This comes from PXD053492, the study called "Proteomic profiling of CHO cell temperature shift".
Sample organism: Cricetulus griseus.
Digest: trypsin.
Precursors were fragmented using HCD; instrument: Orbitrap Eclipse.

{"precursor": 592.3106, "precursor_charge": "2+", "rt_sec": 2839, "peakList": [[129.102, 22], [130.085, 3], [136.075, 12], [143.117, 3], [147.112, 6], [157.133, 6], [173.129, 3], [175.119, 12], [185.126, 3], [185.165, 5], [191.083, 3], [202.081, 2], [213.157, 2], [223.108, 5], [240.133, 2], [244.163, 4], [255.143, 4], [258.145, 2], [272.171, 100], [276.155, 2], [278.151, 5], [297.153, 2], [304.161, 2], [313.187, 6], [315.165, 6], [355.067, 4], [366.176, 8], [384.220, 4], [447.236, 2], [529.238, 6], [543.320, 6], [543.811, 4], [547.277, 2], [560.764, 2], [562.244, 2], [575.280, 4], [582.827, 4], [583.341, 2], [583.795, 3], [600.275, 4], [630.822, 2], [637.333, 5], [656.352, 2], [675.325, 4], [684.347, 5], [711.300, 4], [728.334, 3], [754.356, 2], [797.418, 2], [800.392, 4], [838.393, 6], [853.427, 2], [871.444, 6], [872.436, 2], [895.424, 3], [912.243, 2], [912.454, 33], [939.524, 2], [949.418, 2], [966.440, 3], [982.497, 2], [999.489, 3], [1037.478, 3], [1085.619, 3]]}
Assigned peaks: 136.075 = imm. Y | 157.133 = a2 | 175.119 = y1 | 185.126 = b2 | 255.143 = y2-17 | 272.171 = y2 | 313.187 = b3 | 366.176 = internal-HLD | 384.220 = b4 | 529.238 = internal-YHLD | 547.277 = b5 | 583.795 = precursor-17^2 | 637.333 = y5 | 684.347 = b6 | 797.418 = b7 | 800.392 = y6 | 853.427 = y7-18 | 871.444 = y7 | 895.424 = b8-17 | 912.454 = b8 | 999.489 = y8
Proposed peptides:
  ALQAYHLDPR, probability 99%
Modified residues: none
Bond coverage: 8 of 9
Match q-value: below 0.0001
Measured neutral mass: 1182.607 Da
Residues the ladder does not order: A1-L2